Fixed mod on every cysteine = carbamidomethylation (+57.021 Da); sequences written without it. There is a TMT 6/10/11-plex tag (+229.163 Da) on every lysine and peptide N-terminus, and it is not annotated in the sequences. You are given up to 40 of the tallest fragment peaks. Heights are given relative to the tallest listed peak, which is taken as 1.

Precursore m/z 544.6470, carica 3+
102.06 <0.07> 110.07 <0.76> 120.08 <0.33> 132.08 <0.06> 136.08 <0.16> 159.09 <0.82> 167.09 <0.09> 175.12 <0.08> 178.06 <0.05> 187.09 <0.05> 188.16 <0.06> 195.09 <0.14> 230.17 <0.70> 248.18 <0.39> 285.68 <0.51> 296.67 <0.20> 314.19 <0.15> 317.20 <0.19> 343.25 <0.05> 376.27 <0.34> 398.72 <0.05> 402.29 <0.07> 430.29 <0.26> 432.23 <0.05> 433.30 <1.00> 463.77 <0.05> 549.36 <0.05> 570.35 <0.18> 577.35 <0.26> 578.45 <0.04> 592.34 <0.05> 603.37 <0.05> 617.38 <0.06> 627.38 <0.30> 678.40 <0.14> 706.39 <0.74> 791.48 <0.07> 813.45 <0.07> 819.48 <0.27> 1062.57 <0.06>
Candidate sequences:
#1 SIFELWGHGK (prob. 99%)
Mods: only the fixed ones
Molecular formula: C72[13C]8H120N16[15N]2O18
Precursor mass error: -2.8 ppm
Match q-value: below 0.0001
Protein: tRNA (guanine(10)-N(2))-methyltransferase TRMT11 (Trmt11, Q9CWH5)
Position in protein: 72-81
Neutral mass: 1630.919 Da
Peak identities: 102.06 imm. E, 110.07 imm. H, 120.08 imm. F, 159.09 imm. W, 167.09 internal GH-CO, 195.09 internal GH, 230.17 whole tag, 285.68 y3++, 314.19 y4++, 317.20 b1, 376.27 y1, 398.72 y5-NH3++, 402.29 a2, 430.29 b2, 433.30 y2, 463.77 y6++, 549.36 a3, 570.35 y3, 577.35 b3, 627.38 y4, 678.40 a4, 706.39 b4, 791.48 a5, 813.45 y5, 819.48 b5, 1062.57 b7

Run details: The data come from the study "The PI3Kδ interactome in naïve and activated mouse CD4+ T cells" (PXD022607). The sample was obtained from Mus musculus. Recorded for this sample: material: CD4+ T cell blasts; extract: streptavidin affinity purification; mixed: p110δ-AviTag vs control pull-down, unstimulated vs TCR-stimulated. Digestion was done with trypsin. How were the spectra acquired? On Q Exactive Plus, using HCD.